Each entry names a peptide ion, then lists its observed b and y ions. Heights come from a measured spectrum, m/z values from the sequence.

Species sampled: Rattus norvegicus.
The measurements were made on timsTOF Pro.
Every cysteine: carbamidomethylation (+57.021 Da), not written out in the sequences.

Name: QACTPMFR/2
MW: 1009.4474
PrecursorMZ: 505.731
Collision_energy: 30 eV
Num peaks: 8
322.187 23 y2
360.134 14 b3
453.228 20 y3
461.181 2 b4
550.281 100 y4
651.328 39 y5
811.359 34 y6
882.396 26 y7

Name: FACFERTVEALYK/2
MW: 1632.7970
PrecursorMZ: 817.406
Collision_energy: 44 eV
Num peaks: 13
310.176 100 y2
379.143 62 b3
423.260 66 y3
494.297 94 y4
623.340 96 y5
655.254 44 b5
811.356 52 b6
912.403 14 b7
1011.472 27 b8
1140.514 11 b9
1211.551 70 b10
1324.635 55 b11
1487.699 40 b12

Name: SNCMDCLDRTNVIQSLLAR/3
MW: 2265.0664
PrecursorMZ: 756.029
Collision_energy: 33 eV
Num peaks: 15
362.113 100 b3
450.287 81 y8²⁺
559.356 43 y5
635.883 73 y11²⁺
684.260 54 b11²⁺
687.415 96 y6
733.795 21 b12²⁺
749.939 49 y13²⁺
800.499 54 y7
829.954 66 y14²⁺
887.467 86 y15²⁺
899.567 22 y8
952.988 61 y16²⁺
1033.003 72 y17²⁺
1114.658 40 y10

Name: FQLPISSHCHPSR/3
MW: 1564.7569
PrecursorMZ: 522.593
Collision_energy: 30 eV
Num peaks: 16
276.134 43 b2
359.204 50 y3
389.218 35 b3
397.180 82 y6²⁺
440.696 50 y7²⁺
484.212 63 y8²⁺
496.263 68 y4
540.754 62 y9²⁺
589.280 56 y10²⁺
645.822 65 y11²⁺
656.293 100 y5
793.352 36 y6
880.384 46 y7
967.416 61 y8
1080.500 28 y9
1177.553 81 y10

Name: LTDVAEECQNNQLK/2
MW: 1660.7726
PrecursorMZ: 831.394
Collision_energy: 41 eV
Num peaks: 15
330.166 59 b3
429.234 56 b4
500.271 51 b5
502.298 100 y4
616.341 31 y5
629.314 77 b6
744.400 39 y6
758.357 43 b7
904.431 35 y7
918.387 61 b8
1033.473 49 y8
1162.516 31 y9
1233.553 37 y10
1332.621 37 y11
1447.648 46 y12